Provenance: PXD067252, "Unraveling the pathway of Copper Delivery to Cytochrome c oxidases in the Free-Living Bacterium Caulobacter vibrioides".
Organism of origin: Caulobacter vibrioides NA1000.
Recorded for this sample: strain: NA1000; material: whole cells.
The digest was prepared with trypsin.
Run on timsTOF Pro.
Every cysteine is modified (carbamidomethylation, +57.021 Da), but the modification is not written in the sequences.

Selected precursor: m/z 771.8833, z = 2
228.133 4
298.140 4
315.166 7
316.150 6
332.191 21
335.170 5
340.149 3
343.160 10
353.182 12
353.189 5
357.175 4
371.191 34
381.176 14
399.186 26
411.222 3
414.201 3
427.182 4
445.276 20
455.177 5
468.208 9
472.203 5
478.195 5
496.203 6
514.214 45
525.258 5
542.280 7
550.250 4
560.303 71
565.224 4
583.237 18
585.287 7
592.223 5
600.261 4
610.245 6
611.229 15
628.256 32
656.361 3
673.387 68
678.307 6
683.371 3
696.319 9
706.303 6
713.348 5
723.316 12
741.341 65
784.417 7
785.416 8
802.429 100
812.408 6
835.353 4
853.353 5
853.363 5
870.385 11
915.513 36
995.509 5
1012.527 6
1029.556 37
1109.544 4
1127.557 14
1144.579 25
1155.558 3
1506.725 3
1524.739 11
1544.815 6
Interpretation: (-17.03)-QSSLDNLEIDLNAK
Assignment confidence: 99%
Modified residues: cyclisation to pyroglutamate on the N-terminus; Calculated mass: 1541.7573 Da; Mass error: -3.4 ppm; Backbone bonds with an ion: 8 of 13; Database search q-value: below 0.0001; Protein's organism: Caulobacter vibrioides; Precursor neutral mass: 1541.752 Da; Residues the ladder does not order: Q1-L4, N12-K14
Explained peaks:
- 332.19: y3 +NAK
- 445.28: y4 +L
- 560.30: y5 +D
- 673.39: y6 +I
- 802.43: y7 +E
- 915.51: y8 +L
- 1029.56: y9 +N
- 1144.58: y10 +D
- 399.19: b4
- 514.21: b5 +D
- 628.26: b6 +N
- 741.34: b7 +L
- 870.39: b8 +E
- 315.17: y3-NH3
- 656.36: y6-NH3
- 784.42: y7-H2O
- 1012.53: y9-NH3
- 1127.56: y10-NH3
- 381.18: b4-H2O
- 496.20: b5-H2O
- 610.25: b6-H2O
- 611.23: b6-NH3
- 853.35: b8-NH3
- 371.19: a4
- 600.26: a6
- 713.35: a7
- 228.13: internal NL
- 298.14: internal SLD-H2O
- 316.15: internal SLD
- 343.16: internal LDN
- 357.18: internal NLE
- 472.20: internal DNLE